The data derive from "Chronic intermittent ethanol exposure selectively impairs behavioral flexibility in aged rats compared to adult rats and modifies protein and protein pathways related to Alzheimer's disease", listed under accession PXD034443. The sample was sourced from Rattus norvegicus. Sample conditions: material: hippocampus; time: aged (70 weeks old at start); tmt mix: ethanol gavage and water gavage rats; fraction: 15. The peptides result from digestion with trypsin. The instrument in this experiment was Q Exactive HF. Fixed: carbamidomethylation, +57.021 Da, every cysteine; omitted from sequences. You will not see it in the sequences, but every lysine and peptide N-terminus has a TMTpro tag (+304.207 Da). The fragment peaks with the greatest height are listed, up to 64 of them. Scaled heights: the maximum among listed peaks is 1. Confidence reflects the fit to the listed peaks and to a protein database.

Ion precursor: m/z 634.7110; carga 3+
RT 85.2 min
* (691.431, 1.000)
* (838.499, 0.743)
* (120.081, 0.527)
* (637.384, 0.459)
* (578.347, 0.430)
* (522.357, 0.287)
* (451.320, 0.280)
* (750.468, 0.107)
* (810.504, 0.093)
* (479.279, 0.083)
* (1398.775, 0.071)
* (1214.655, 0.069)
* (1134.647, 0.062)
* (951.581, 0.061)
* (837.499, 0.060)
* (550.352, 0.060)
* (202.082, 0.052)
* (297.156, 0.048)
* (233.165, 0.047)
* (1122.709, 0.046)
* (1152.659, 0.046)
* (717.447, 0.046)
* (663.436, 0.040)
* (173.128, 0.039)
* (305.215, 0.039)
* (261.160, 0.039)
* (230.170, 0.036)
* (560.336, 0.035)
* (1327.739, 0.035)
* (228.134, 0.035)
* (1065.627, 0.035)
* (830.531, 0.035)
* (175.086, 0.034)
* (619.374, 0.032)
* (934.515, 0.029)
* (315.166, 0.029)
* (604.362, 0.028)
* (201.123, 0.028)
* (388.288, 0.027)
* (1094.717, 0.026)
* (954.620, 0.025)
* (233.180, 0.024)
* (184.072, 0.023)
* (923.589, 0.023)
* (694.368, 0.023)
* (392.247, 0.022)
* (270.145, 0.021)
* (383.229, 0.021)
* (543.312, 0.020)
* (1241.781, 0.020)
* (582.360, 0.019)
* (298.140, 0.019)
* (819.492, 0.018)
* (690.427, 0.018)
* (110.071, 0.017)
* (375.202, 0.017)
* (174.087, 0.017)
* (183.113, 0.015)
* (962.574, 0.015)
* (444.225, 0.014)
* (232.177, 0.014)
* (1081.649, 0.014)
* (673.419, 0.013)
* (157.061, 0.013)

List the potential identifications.
SSVLFLNSLDAK
Estimated confidence: 0.99

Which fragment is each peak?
{"120.08": "imm. F", "173.13": "int. SL-CO", "174.09": "int. NS-CO", "183.11": "int. SL-H2O", "184.07": "int. NS-H2O", "201.12": "int. SL", "202.08": "int. NS", "228.13": "int. LN", "233.17": "int. LF-CO", "261.16": "int. LF", "297.16": "int. LNS-H2O", "305.22": "tag ion", "315.17": "int. LNS", "375.20": "int. FLN", "392.25": "b(1)", "451.32": "y(1)", "479.28": "b(2)", "522.36": "y(2)", "550.35": "a(3)", "560.34": "b(3)-H2O", "578.35": "b(3)", "619.37": "y(3)-H2O", "637.38": "y(3)", "663.44": "a(4)", "673.42": "b(4)-H2O", "691.43": "b(4)", "750.47": "y(4)", "810.50": "a(5)", "819.49": "y(5)-H2O", "837.50": "y(5)", "838.50": "b(5)", "923.59": "a(6)", "934.52": "y(6)-NH3", "951.58": "b(6)", "1065.63": "b(7)", "1134.65": "b(8)-H2O", "1152.66": "b(8)"}

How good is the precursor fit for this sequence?
The theoretical m/z is 634.7112, which gives an error of -0.4 ppm.

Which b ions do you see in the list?
b1, b2, b3, b4, b5, b6, b7 and b8.

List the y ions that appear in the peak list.
y1, y2, y3, y4 and y5.